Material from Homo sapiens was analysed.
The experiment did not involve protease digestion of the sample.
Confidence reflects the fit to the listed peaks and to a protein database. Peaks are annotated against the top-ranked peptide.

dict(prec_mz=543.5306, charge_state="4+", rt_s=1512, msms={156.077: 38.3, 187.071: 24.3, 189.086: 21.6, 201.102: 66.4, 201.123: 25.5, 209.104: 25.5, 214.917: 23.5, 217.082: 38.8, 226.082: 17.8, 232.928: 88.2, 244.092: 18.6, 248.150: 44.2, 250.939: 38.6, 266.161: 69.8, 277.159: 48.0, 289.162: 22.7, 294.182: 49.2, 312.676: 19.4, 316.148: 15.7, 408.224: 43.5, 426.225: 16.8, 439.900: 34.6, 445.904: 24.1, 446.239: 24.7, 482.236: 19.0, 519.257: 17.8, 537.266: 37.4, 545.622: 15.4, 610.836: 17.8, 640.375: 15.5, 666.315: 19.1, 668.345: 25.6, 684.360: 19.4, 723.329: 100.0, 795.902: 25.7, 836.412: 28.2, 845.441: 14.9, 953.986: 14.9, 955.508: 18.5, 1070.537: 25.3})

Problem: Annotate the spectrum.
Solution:
y6 723.329
b2 266.161
y2 294.182
y2-17 277.159
b2-18 248.150
y3 408.224
SE internal 217.082
y4 537.266
y7 836.412
y13^2 795.902
b11^2 668.345
AH internal 209.104
b11^3 13C 446.239
GE internal 187.071
b11^3 445.904
SE-28 internal 189.086
y5 666.315
b4 482.236
EN internal 244.092
EN-18 internal 226.082
y4-18 519.257
b10^2 610.836
SEV internal 316.148
b14^3 545.622
y14^2 845.441

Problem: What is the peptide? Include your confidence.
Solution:
* HKSEVAHRFKDLGEENFK | secure, 99%

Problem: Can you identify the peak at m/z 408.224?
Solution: Identity of m/z 408.224: y3 - the last 3 residues (NFK), charge 1+.